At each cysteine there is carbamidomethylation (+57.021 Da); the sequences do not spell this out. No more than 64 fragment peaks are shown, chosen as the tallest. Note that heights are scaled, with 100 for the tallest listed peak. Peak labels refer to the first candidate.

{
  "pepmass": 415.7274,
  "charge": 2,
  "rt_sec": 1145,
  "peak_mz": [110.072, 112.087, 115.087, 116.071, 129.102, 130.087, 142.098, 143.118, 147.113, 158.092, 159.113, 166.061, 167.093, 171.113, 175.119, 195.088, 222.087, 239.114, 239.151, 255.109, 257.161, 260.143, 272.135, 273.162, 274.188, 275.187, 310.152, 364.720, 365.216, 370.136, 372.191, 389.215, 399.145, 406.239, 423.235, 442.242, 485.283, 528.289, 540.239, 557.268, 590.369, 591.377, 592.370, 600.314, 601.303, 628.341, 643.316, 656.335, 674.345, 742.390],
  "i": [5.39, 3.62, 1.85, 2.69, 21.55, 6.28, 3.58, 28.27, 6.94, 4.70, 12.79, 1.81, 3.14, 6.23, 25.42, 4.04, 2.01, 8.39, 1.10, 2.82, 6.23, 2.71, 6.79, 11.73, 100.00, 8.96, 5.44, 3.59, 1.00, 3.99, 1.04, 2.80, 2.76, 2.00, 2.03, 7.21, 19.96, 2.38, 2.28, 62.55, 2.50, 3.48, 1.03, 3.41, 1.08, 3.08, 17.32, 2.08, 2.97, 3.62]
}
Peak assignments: 112.087 (R-NH3 immonium), 143.118 (a(2)+), 158.092 (y(1)-NH3+), 171.113 (b(2)+), 175.119 (y(1)+), 257.161 (y(2)-NH3+), 272.135 (int. DR), 273.162 (y(4)++), 274.188 (y(2)+), 372.191 (y(3)-NH3+), 389.215 (y(3)+), 442.242 (b(4)+), 528.289 (y(4)-NH3+), 540.239 (b(5)-NH3+), 557.268 (b(5)+), 628.341 (a(6)+), 643.316 (y(5)-NH3+), 656.335 (b(6)+), 742.390 (y(6)-NH3+)
Best candidate: AVDRDVR
Conf.: firm
Close rivals: -
Chemical formula: C33H59N13O12 | Mass error: -0.4 ppm | Bond coverage: 5 of 6 | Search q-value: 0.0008 | Protein match: Delta-aminolevulinic acid dehydratase (ALAD, P13716) | Taxon: Homo sapiens

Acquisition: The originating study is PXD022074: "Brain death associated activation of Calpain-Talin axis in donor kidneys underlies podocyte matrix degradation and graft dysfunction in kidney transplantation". Organism of origin: Homo sapiens. Recorded for this sample: run type: fraction series; material: kidney cortex biopsy, pooled; fraction: gel slice 16. Protein cleavage by trypsin. Spectra were acquired on Q Exactive HF.